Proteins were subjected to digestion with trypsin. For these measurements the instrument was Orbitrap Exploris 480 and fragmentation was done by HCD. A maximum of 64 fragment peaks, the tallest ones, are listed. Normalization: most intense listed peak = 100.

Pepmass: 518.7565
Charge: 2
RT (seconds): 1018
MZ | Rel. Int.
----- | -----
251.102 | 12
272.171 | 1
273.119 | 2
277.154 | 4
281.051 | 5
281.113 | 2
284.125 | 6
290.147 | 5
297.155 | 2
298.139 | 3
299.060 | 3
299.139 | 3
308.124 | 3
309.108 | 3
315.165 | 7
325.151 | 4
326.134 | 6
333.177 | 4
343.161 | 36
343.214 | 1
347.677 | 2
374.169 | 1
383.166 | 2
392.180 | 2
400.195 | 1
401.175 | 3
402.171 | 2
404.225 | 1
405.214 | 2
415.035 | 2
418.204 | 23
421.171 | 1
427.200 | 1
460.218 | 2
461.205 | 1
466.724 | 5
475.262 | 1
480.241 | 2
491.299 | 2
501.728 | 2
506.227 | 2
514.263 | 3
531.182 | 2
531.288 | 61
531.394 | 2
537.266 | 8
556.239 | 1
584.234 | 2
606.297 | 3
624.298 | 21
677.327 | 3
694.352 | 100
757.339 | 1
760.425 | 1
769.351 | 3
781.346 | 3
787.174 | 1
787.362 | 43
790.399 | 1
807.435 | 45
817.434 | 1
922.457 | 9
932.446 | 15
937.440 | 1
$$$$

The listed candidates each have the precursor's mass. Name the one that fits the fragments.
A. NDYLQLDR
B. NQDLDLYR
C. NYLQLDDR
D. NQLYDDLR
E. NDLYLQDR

Answer: E
Matched ions (b and y): 6 for A, 1 for B, 2 for C, 1 for D and 10 for E.

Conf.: confident
Ion assignments: y2 (290.147) | y3 (418.204) | y4 (531.288) | y5 (694.352) | y5^2+ (347.677) | y6 (807.435) | y6^2+ (404.225) | y7 (922.457) | b3 (343.161) | b4 (506.227) | y2-17 (273.119) | y3-18 (400.195) | y3-17 (401.175) | y4-17 (514.263) | y5-17 (677.327) | b3-18 (325.151) | b3-17 (326.134) | a3 (315.165) | internal LY (277.154) | internal DLY (392.180) | internal YLQ (405.214)